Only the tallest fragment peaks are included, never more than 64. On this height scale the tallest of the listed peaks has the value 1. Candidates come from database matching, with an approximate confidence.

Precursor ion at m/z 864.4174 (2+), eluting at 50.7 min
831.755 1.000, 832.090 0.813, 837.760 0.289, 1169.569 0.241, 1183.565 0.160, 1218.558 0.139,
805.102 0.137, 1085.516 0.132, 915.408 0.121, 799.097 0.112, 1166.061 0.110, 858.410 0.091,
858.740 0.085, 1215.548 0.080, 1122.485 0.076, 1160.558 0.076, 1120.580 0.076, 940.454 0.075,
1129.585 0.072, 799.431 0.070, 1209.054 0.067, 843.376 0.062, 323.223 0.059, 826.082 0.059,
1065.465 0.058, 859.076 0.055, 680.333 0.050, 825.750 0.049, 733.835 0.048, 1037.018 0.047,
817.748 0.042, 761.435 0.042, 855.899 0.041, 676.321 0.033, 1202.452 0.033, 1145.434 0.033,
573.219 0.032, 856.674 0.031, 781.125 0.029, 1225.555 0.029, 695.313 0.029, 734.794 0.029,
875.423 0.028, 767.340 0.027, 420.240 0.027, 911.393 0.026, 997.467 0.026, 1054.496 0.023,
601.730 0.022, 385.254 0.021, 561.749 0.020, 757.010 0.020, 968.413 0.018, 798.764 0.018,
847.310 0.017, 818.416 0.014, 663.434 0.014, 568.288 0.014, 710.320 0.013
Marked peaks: y10 = 1122.485, y9 = 1065.465, precursor-NH3^2 = 855.899, b1 = 420.240, y10^2 = 561.749, y8 = 968.413
First choice: [TMTpro]-DVSGPM[Oxidation]PDSYSPR - 0.30

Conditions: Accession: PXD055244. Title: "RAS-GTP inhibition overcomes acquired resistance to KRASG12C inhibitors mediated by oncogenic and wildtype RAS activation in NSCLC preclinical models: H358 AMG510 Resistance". The sample material stems from Homo sapiens. Recorded for this sample: strain: NCI-H358; material: cells; mixed: parental and AMG510-resistant cells, untreated or AMG510-treated, 3 replicates each. Digestion was done with trypsin. Instrument: Q Exactive.